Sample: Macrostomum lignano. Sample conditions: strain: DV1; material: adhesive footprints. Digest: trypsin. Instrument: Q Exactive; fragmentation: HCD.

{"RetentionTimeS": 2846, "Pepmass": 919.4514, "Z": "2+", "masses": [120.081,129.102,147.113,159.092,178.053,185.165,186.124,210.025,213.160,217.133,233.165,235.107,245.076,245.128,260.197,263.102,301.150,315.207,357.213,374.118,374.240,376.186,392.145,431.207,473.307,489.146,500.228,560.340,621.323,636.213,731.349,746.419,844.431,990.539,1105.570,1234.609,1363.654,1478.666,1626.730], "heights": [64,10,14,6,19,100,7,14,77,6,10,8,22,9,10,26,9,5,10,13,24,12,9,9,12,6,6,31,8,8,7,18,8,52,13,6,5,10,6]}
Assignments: 147.11 y1 +K | 260.20 y2 +I | 374.24 y3 +N | 473.31 y4 +V | 560.34 y5 +S | 746.42 y6 +W | 990.54 y8 +PF | 1105.57 y9 +D | 1234.61 y10 +E | 1363.65 y11 +E | 1478.67 y12 +D | 213.16 b2 +VL | 129.10 y1-H2O | 357.21 y3-NH3 | 185.17 a2 | 217.13 int(PF-CO) | 235.11 int(FD-CO) | 245.08 int(DE) | 245.13 int(PF) | 263.10 int(FD) | 301.15 int(SVN) | 374.12 int(DEE) | 376.19 int(LFD) | 392.15 int(FDE) | 431.21 int(PFW) | 489.15 int(DEED) | 731.35 int(PFWSVN) | 120.08 F immonium | 159.09 W immonium
Proposed peptides: {"VLFDEEDPFWSVNIK": "confident"}
Molecular formula: C87H124N18O26
Precursor mass error: -2.8 ppm
Explained intensity: 87%